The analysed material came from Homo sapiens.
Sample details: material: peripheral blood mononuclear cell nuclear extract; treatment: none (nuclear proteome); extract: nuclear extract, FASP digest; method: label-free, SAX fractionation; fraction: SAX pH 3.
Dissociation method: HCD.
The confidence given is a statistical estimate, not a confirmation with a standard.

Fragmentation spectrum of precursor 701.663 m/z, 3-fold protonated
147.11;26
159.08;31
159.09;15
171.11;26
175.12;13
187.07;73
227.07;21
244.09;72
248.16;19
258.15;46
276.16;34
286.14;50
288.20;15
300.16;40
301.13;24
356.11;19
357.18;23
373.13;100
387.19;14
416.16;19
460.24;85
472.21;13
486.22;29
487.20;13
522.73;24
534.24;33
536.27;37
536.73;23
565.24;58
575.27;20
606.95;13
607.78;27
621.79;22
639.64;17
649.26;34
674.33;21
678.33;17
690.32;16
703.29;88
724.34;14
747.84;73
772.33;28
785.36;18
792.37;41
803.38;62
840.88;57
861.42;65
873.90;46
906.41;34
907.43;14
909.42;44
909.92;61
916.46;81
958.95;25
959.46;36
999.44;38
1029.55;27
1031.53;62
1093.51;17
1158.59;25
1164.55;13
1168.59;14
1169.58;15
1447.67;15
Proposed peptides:
  GEVAYHDYHGILVDEEEK [high]
PTMs: none | Chemical formula: C93H135N23O33 | Calculated monoisotopic mass: 2101.9593 Da | Backbone bonds with an ion: 14 of 17 | Measured neutral mass: 2101.967 Da | Residues the ladder does not order: G1-E2, H6-D7
Explained peaks: y1 (147.11); y2 (276.16); y4 (534.24); y5 (649.26); y7 (861.42); y9 (1031.53); y10 (1168.59); y13(2+) (792.37); y14(2+) (873.90); y15(2+) (909.42); y16(2+) (958.95); y16(3+) (639.64); b2 (187.07); b3 (286.14); b4 (357.18); b7 (772.33); b9(2+) (536.73); b10(2+) (565.24); b11(2+) (621.79); b12(2+) (678.33); b14(2+) (785.36); y3-18 (387.19); b15-18(2+) (840.88); a2 (159.08); a3 (258.15); VA internal (171.11); EVA internal (300.16); YH internal (301.13); YHD internal (416.16); AYHD internal (487.20); y15(2+) 13C (909.92); y16(2+) 13C (959.46)
Probably co-isolated: DQEIIEVDPDTK, charge 2, m/z 701.34; its peaks: b2 (244.09); y2 (248.16); b3 (373.13); y4 (460.24); b4 (486.22); y5 (575.27); y6 (674.33); y7 (803.38); y8 (916.46); y9 (1029.55); y10 (1158.59)